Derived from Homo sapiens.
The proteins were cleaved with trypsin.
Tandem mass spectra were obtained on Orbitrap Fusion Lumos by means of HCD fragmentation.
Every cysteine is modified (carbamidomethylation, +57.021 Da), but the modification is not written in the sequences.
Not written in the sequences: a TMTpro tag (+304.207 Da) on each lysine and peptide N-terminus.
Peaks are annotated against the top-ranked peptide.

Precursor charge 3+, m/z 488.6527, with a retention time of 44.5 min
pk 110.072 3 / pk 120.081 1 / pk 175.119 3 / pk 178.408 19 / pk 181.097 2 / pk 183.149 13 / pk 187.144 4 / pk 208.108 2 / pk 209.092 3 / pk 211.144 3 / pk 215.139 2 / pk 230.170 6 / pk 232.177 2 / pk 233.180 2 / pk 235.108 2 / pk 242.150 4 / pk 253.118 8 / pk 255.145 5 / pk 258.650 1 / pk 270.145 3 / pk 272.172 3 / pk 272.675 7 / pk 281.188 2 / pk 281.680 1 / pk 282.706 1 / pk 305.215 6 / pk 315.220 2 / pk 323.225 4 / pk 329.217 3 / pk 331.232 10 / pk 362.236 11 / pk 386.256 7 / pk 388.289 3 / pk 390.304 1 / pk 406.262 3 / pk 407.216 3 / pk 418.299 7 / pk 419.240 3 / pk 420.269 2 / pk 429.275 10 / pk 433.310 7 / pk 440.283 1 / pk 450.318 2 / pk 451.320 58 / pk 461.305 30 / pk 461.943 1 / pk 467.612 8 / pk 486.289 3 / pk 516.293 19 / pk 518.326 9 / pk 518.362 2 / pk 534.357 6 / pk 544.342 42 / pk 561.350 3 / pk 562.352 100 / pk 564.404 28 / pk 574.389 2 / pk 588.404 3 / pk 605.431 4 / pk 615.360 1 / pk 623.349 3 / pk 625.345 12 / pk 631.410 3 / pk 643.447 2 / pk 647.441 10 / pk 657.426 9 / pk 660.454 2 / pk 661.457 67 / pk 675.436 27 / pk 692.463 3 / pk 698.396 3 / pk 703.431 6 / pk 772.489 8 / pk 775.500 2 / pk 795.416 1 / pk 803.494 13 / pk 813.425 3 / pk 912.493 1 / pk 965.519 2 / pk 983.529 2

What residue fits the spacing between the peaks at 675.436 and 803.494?
The gap equals 128.058 and corresponds to glutamine (Q), which has a residue mass of 128.059.

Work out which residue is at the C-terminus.
Lysine (K)

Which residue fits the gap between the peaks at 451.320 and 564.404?
The gap is 113.084, which matches leucine or isoleucine (L/I), residue mass 113.084.

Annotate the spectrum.
562.35 = b3 | 661.46 = y3 | 451.32 = y1 | 544.34 = b3-H2O | 461.31 = b2 | 564.40 = y2 | 675.44 = b4 | 183.15 = internal-PL-CO | 803.49 = b5 | 362.24 = b1 | 331.23 = y3++ | 647.44 = a4 | 657.43 = b4-H2O | 772.49 = y4-NH3 | 433.31 = a2 | 305.22 = tag ion | 534.36 = a3 | 187.14 = internal-TI-CO | 242.15 = internal-IQ | 211.14 = internal-PL | 775.50 = a5 | 643.45 = y3-H2O | 215.14 = internal-TI | 282.71 = y2++

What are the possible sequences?
GVTIQPLK
Estimated probability: 99%